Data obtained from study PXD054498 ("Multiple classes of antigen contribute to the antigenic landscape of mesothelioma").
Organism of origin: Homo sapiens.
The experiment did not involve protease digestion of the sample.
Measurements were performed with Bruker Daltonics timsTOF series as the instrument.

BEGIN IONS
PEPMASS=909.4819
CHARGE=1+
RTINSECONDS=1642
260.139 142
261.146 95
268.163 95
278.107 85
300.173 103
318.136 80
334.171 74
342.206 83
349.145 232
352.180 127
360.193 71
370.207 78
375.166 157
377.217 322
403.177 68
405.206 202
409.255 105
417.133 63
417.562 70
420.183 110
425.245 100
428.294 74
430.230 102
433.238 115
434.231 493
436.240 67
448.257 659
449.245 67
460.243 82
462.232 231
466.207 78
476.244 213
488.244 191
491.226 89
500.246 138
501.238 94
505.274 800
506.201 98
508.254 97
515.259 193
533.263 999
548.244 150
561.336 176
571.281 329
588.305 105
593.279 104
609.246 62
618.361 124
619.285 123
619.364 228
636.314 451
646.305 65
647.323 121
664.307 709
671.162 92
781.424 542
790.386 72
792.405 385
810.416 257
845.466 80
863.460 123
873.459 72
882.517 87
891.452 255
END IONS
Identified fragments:
377.217: y(3)
448.257: y(4)
561.336: y(5)
618.361: y(6)
781.424: y(7)
349.145: b(4)
462.232: b(5)
533.263: b(6)
664.307: b(7)
792.405: b(8)
515.259: b(6)-H2O
646.305: b(7)-H2O
434.231: a(5)
505.274: a(6)
636.314: a(7)
891.452: prec-H2O
260.139: internal MK
334.171: internal YGL
405.206: internal AYGL
Proposed peptides:
#1 GAYGLAMKV, 0.99
Chemical formula: C41H68N10O11S | Theoretical neutral mass: 908.4790 Da | Mass error: -4.8 ppm | Share of listed intensity explained: 59% | Backbone bonds with an ion: 7 of 8 | Observed mass: 908.475 Da | Residues whose order the peaks leave open: G1-A2